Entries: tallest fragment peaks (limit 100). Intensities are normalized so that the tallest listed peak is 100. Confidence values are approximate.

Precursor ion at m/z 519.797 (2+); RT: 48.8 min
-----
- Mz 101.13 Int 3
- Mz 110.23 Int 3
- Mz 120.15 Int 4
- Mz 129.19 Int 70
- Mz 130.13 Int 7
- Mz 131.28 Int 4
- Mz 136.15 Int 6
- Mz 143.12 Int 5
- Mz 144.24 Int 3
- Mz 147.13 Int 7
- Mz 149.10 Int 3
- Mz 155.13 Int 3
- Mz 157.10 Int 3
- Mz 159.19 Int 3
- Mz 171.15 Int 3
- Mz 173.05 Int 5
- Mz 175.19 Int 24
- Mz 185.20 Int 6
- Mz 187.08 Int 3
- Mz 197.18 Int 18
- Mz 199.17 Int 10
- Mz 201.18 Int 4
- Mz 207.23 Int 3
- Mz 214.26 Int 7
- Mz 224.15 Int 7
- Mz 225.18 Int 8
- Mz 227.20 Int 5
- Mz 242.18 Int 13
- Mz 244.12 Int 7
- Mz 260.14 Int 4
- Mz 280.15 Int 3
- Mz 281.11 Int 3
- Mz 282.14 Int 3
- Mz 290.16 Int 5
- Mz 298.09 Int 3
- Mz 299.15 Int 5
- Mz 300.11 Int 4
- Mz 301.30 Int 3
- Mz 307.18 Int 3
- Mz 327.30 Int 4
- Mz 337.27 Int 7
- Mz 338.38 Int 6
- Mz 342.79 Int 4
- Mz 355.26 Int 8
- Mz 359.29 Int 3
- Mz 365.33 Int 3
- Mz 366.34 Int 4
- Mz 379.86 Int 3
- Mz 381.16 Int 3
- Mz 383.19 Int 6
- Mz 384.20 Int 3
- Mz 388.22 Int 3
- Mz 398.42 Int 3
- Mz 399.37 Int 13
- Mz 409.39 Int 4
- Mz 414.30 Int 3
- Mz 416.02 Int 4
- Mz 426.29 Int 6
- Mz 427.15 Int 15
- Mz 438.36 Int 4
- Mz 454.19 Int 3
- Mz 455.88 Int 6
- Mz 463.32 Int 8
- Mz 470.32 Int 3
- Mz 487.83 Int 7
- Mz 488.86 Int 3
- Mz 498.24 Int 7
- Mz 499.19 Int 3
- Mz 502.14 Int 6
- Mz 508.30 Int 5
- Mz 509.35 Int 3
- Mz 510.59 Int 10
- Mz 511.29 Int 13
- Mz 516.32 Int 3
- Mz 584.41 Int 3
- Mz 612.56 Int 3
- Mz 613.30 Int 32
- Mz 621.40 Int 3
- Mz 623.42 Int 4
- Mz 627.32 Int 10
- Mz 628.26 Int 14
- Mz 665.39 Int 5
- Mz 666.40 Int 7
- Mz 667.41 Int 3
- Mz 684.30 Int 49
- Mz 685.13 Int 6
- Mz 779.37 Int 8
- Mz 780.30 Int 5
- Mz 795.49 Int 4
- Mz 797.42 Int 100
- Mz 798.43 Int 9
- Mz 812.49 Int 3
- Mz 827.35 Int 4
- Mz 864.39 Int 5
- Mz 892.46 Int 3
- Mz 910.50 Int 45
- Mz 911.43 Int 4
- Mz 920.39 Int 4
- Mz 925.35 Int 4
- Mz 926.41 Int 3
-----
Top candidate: KLLAWHDR
Posterior probability: 99%
Modified residues: none
Molecular formula: C48H75N15O11
Cleavages seen: 7 of 7
Order taken from the database: none
Marked peaks: 101.13 = a1+, 157.10 = y1-H2O+, 159.19 = immonium W, 175.19 = y1+, 224.15 = b2-H2O+, 225.18 = b2-NH3+, 242.18 = b2+, 290.16 = y2+, 327.30 = a3+, 337.27 = b3-H2O+, 355.26 = b3+, 399.37 = y6++, 426.29 = b4+, 427.15 = y3+, 510.59 = p-H2O++, 613.30 = y4+, 684.30 = y5+, 685.13 = y5+ iso1, 779.37 = y6-H2O+, 797.42 = y6+, 798.43 = y6+ iso1, 864.39 = b7+, 892.46 = y7-H2O+, 910.50 = y7+, 911.43 = y7+ iso1

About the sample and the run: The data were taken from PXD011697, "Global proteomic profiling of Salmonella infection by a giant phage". The analysed material came from Salmonella phage SPN3US. Sample conditions: material: cells; medium: M9CA medium with glucose. Protease used: trypsin. Data acquired on Orbitrap Fusion Lumos. Fragment m/z values are accurate only to about 0.5.